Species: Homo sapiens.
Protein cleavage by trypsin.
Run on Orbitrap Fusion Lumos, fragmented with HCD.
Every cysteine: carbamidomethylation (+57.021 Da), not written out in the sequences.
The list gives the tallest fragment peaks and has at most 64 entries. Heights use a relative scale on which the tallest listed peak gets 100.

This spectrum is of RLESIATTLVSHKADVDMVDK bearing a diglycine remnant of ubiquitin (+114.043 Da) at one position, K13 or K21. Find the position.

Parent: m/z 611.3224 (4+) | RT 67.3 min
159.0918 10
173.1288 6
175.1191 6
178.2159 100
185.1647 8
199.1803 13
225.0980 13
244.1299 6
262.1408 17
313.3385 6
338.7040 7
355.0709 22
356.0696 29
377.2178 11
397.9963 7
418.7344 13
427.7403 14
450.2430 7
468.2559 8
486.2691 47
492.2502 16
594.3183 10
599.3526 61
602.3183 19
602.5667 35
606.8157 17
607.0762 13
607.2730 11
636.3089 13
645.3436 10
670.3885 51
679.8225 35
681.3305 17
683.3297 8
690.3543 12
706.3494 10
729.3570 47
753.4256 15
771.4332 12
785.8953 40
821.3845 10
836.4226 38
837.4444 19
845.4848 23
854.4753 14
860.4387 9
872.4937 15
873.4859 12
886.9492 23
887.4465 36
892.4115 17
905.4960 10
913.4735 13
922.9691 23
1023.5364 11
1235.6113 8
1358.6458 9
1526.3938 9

Position of the modification: K13. Written out: RLESIATTLVSHK(gg)ADVDMVDK. There is a fit between y2 at 262.1408, y4 at 492.2502 and y8 at 892.4115 and K13, and none between y2 at 262.1408, y4 at 492.2502 and y8 at 892.4115 and K21.

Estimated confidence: 99%
Marked peaks: [(225.0980, "internal SH"), (244.1299, "y2-H2O"), (262.1408, "y2"), (377.2178, "b7-H2O++"), (427.7403, "b8-H2O++"), (468.2559, "b4-H2O"), (486.2691, "b4"), (492.2502, "y4"), (599.3526, "b5"), (606.8157, "precursor-H2O++++"), (607.0762, "precursor-NH3++++"), (607.2730, "y5"), (636.3089, "y10++"), (670.3885, "b6"), (679.8225, "y11++"), (706.3494, "y6"), (729.3570, "y12++"), (753.4256, "b7-H2O"), (771.4332, "b7"), (785.8953, "y13++"), (821.3845, "y7"), (836.4226, "y14++"), (854.4753, "b8-H2O"), (872.4937, "b8"), (886.9492, "y15++"), (887.4465, "y15++ 13C"), (892.4115, "y8"), (913.4735, "y16-H2O++"), (1358.6458, "y11")]